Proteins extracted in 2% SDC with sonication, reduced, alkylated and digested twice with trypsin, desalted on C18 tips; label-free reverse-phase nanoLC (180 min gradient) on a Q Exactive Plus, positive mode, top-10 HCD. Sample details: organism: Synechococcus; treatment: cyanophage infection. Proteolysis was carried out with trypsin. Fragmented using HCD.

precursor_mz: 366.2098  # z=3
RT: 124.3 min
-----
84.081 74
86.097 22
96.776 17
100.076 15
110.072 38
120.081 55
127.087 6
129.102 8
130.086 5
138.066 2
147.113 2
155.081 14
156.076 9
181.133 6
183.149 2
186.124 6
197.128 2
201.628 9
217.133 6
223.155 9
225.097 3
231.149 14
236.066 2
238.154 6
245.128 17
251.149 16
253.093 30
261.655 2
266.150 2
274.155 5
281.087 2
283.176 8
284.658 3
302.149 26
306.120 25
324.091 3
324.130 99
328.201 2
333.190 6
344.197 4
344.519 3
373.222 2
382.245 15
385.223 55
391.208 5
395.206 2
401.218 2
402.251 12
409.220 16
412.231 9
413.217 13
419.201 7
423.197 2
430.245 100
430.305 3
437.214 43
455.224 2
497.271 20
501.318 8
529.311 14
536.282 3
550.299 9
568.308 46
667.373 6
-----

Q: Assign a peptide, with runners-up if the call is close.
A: KGPFVADHLL [99%]

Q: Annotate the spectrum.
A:
| m/z | ion |
|---|---|
| 382.25 | y3 |
| 497.27 | y4 |
| 568.31 | y5 |
| 284.66 | y5++ |
| 667.37 | y6 |
| 186.12 | b2 |
| 283.18 | b3 |
| 430.25 | b4 |
| 529.31 | b5 |
| 550.30 | y5-H2O |
| 266.15 | b3-NH3 |
| 412.23 | b4-H2O |
| 413.22 | b4-NH3 |
| 402.25 | a4 |
| 501.32 | a5 |
| 302.15 | int GPF |
| 324.13 | int ADH |
| 344.20 | int PFV |
| 401.22 | int GPFV |
| 423.20 | int VADH |
| 437.21 | int ADHL |
| 84.08 | imm K-NH3 |
| 86.10 | imm L/I |
| 110.07 | imm H |
| 120.08 | imm F |

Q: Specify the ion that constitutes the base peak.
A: The ion observed at m/z 430.245 is b4. It represents the first 4 residues (KGPF), charge 1+.

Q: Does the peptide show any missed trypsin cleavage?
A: 1, after K1.